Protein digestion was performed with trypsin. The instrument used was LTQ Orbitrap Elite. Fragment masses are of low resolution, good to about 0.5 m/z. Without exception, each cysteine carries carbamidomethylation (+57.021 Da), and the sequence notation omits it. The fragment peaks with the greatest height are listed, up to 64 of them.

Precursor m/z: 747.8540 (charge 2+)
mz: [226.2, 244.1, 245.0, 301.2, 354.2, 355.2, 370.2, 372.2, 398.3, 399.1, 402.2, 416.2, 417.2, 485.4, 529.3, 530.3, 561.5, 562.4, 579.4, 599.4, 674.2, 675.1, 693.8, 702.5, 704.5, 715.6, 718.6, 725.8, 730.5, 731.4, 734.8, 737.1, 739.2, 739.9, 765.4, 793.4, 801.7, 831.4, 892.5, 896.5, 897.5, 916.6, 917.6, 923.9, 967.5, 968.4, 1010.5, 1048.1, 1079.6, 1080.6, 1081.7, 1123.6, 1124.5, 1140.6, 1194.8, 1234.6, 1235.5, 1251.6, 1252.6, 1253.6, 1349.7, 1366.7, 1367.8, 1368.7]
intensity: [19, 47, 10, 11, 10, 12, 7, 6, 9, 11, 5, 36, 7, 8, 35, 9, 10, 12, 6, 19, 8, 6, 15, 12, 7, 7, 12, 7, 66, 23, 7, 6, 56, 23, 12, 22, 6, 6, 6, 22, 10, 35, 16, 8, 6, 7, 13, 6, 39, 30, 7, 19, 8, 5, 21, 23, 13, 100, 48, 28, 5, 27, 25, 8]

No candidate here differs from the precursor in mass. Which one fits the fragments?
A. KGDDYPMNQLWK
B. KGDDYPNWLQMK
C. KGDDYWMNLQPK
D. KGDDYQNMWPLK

Choice C (KGDDYWMNLQPK).

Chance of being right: 99%
Annotated peaks: y2-H2O 226.2; y2 244.1; b3 301.2; y3-H2O 354.2; y3-NH3 355.2; y3 372.2; b4-H2O 398.3; b4-NH3 399.1; b4 416.2; b4 13C 417.2; y4 485.4; b5-NH3 or b9^2 562.4; b5 579.4; y5 599.4; y6 730.5; y6 13C 731.4; precursor-H2O^2 739.2; b6 765.4; b7 896.5; b7 13C 897.5; y7 916.6; y7 13C 917.6; b8 1010.5; y8 1079.6; y8 13C 1080.6; b9 1123.6; b9 13C 1124.5; y9 1194.8; b10-NH3 1234.6; b10-NH3 13C 1235.5; b10 1251.6; b10 13C 1252.6; y11-NH3 1349.7; y11 1366.7; y11 13C 1367.8